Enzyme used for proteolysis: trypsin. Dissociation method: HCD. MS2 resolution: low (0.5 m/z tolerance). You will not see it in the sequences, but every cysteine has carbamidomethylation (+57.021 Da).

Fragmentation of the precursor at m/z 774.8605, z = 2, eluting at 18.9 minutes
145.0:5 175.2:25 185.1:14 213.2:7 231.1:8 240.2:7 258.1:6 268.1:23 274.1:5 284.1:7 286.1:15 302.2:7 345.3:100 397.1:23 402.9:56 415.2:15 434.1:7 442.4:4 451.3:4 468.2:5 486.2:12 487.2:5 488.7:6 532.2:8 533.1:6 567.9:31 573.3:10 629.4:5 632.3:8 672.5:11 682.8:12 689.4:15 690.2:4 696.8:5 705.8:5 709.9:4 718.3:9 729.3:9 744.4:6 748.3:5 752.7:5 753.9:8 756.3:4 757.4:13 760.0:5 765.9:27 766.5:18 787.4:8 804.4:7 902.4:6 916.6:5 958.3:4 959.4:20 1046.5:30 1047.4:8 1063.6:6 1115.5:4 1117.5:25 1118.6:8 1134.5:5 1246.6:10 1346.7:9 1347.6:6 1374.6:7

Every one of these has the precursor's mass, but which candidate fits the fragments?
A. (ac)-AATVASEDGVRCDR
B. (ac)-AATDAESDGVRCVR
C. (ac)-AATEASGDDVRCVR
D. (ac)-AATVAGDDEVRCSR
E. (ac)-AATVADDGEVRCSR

Candidate C.

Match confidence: confident
Explained peaks: y1 at 175.2, b2 at 185.1, a3 at 258.1, b3-H2O at 268.1, y2 at 274.1, b3 at 286.1, b4-H2O at 397.1, b4 at 415.2, y3 at 434.1, b5-H2O at 468.2, b5 at 486.2, b5 isotope at 487.2, y8^2 at 488.7, y9^2 at 532.2, y10^2 at 567.9, b6 at 573.3, y11^2 at 632.3, y5-NH3 at 672.5, y12^2 at 682.8, y5 at 689.4, y5 isotope at 690.2, y13^2 at 718.3, precursor-H2O^2 at 765.9, y6-NH3 at 787.4, y6 at 804.4, y7-NH3 at 902.4, b10 at 959.4, y9-NH3 at 1046.5, y9-NH3 isotope at 1047.4, y9 at 1063.6, b11 at 1115.5, y10-NH3 at 1117.5, y10-NH3 isotope at 1118.6, y10 at 1134.5, y11-NH3 at 1246.6, y12-H2O or a13 at 1346.7, b13 at 1374.6